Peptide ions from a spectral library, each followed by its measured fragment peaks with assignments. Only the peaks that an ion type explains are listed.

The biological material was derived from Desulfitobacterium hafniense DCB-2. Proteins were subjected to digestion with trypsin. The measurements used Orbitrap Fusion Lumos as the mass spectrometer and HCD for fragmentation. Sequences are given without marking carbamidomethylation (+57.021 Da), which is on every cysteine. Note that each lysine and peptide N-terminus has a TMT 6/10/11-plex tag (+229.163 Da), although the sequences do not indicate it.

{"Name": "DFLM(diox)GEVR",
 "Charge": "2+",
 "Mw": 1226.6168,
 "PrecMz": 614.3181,
 "peaks": [[102.055,8,"Imm-E"],[120.081,10,"Imm-F"],[158.093,21,"y1-17"],[175.120,77,"y1"],[187.072,8,"int. GE"],[221.060,13,"int. M(diox)G"],[230.171,35,"cleaved tag"],[257.162,20,"y2-17"],[274.189,100,"y2"],[277.123,9,"int. LM(diox)"],[345.199,57,"b1"],[350.103,24,"int. M(diox)GE"],[424.192,8,"int. FLM(diox)"],[460.254,8,"y4"],[464.273,20,"a2"],[492.268,47,"b2"],[577.358,13,"a3"],[605.353,59,"b3"],[623.285,11,"y5"],[736.369,15,"y6"],[768.384,50,"b4"],[797.411,9,"a5"],[825.405,62,"b5"],[883.438,92,"y7"],[926.453,62,"a6"],[954.448,89,"b6"]]}
Match confidence: fairly confident

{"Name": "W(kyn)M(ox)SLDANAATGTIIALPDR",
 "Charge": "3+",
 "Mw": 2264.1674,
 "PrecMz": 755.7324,
 "peaks": [[158.093,13,"y1-17"],[159.077,13,"int. TG"],[175.120,71,"y1"],[186.088,17,"int. AN"],[230.171,12,"cleaved tag"],[273.120,11,"y2-17"],[370.174,55,"y3-17"],[387.200,59,"y3"],[420.246,17,"b1"],[500.285,39,"y4"],[567.282,22,"b2"],[571.322,69,"y5"],[654.315,31,"b3"],[684.406,100,"y6"],[767.399,33,"b4"],[797.491,36,"y7"],[818.428,50,"b5-64"],[882.426,67,"b5"],[889.465,20,"b6-64"],[898.539,24,"y8"],[937.550,11,"y9-18"],[953.464,53,"b6"],[955.560,63,"y9"],[1003.508,26,"b7-64"],[1038.597,16,"y10-18"],[1056.608,64,"y10"],[1067.506,40,"b7"],[1074.545,15,"b8-64"],[1109.634,15,"y11-18"],[1127.645,35,"y11"],[1138.544,23,"b8"],[1209.581,14,"b9"]]}
Match confidence: fairly confident

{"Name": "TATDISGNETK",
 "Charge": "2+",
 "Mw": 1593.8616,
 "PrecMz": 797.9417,
 "peaks": [[230.171,67,"cleaved tag"],[303.224,12,"a1"],[331.219,24,"b1"],[374.262,7,"a2"],[376.278,21,"y1"],[402.257,18,"b2"],[477.326,26,"y2"],[503.305,11,"b3"],[600.322,5,"b4-18"],[606.369,9,"y3"],[618.333,100,"b4"],[720.413,8,"y4"],[731.417,19,"b5"],[777.434,20,"y5"],[788.937,13,"prec-18(2+)"],[818.450,13,"b6"],[864.467,35,"y6"],[875.471,6,"b7"],[977.551,32,"y7"],[989.514,13,"b8"],[1090.563,6,"a9"],[1092.578,11,"y8"],[1118.558,15,"b9"],[1193.626,12,"y9"],[1219.606,6,"b10"],[1264.664,14,"y10"]]}
Match confidence: confident

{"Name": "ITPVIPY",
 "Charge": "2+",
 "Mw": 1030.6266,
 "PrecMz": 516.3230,
 "peaks": [[169.134,2,"int. PV-28"],[182.082,4,"y1"],[197.129,1,"int. PV"],[199.108,1,"int. TP"],[230.171,23,"cleaved tag"],[279.135,100,"y2"],[298.177,2,"int. TPV"],[315.261,17,"a1"],[343.256,32,"b1"],[416.309,4,"a2"],[426.293,8,"b2-18"],[444.304,54,"b2"],[513.362,1,"a3"],[523.346,8,"b3-18"],[541.357,6,"b3"],[612.431,44,"a4"],[640.425,77,"b4"],[725.515,15,"a5"],[753.510,16,"b5"]]}
Match confidence: confident